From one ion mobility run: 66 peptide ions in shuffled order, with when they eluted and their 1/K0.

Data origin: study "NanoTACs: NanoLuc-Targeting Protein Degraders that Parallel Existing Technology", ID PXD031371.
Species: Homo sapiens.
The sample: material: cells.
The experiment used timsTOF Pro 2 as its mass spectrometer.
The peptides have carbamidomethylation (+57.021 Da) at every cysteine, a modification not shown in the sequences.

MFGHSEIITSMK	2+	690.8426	62.0	1.007
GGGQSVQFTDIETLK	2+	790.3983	78.0	1.016
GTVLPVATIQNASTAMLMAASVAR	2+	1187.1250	111.7	1.237
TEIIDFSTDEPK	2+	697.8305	74.7	0.986
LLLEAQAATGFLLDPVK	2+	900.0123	106.7	1.100
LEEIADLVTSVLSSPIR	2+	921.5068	114.2	1.132
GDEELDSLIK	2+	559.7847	71.7	0.858
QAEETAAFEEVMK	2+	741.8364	72.4	0.975
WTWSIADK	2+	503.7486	75.3	0.807
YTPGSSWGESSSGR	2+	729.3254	45.6	0.946
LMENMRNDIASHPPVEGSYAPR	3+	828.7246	67.1	0.967
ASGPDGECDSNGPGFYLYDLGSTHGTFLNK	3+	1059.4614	97.5	1.043
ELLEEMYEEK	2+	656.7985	74.2	0.957
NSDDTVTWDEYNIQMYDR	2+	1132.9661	91.9	1.173
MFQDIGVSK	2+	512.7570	56.9	0.828
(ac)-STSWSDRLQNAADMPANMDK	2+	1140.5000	88.7	1.225
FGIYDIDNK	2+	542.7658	71.7	0.851
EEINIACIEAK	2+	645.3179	69.5	0.935
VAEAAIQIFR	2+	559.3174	75.5	0.854
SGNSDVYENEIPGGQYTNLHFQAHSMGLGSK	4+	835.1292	85.1	1.011
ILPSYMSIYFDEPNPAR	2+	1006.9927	99.7	1.147
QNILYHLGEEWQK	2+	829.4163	79.5	1.028
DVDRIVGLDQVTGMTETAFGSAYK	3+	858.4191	102.6	1.044
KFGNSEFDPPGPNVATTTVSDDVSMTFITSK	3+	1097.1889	98.5	1.073
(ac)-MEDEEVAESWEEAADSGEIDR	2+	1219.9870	105.0	1.253
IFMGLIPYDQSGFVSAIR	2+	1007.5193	108.8	1.157
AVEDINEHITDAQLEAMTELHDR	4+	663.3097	88.1	0.910
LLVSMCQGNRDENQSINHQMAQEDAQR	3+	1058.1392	59.7	1.065
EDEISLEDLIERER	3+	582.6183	91.5	0.813
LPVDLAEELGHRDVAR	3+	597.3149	72.8	0.859
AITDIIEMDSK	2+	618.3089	81.9	0.904
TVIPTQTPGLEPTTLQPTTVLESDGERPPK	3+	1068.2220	91.2	1.187
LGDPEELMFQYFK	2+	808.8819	107.1	1.032
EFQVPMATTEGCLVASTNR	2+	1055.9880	88.7	1.168
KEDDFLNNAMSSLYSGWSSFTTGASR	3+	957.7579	111.8	0.995
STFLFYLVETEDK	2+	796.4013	103.8	1.020
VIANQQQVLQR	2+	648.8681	44.3	0.925
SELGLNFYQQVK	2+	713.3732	82.7	0.990
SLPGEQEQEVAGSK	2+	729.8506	43.9	0.949
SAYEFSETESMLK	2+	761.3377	77.1	0.998
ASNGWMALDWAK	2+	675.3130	92.7	0.931
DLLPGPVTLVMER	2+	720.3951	102.9	0.986
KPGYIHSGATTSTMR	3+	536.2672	33.0	0.806
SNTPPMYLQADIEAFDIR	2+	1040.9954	104.3	1.158
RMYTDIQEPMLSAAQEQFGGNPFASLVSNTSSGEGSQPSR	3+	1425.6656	106.0	1.198
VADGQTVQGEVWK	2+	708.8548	55.5	0.954
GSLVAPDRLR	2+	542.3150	44.2	0.882
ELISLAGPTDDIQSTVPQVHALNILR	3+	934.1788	103.3	1.001
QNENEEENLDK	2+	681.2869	17.1	0.904
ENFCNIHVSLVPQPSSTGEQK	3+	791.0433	77.2	0.918
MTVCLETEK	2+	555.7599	49.7	0.858
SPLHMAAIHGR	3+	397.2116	37.6	0.717
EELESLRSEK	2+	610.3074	37.9	0.913
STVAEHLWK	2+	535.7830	45.9	0.860
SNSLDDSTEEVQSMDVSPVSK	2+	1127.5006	75.6	1.181
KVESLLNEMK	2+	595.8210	54.6	0.900
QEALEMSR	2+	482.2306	38.2	0.818
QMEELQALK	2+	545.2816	56.5	0.854
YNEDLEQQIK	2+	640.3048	52.6	0.938
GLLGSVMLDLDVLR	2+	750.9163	112.9	0.960
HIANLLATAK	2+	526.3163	46.7	0.859
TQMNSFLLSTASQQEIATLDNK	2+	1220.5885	96.8	1.249
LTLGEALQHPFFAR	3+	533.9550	93.4	0.861
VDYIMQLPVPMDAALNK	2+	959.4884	104.6	1.142
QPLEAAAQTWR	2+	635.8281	60.7	0.911
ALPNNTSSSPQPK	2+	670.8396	34.0	0.926